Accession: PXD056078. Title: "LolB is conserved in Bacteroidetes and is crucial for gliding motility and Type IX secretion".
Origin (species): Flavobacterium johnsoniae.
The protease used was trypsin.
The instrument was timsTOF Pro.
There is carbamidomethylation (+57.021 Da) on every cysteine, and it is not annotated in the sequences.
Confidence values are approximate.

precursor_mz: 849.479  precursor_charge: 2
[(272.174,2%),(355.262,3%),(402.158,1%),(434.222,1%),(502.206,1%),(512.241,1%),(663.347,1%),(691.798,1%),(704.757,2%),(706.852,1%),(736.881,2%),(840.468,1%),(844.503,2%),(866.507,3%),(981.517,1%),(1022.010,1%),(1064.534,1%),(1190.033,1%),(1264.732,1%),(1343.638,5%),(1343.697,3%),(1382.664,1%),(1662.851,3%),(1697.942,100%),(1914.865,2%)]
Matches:
* KLLPWIDGLLDASEK - tentative, 60%
Peak annotations:
| m/z | ion |
|---|---|
| 434.222 | y4 |
| 663.347 | y12-H2O²⁺ |
| 840.468 | p-H2O²⁺ |
| 866.507 | b7 |
| 1264.732 | b11 |
| 1343.697 | y12 |
| 1697.942 | p |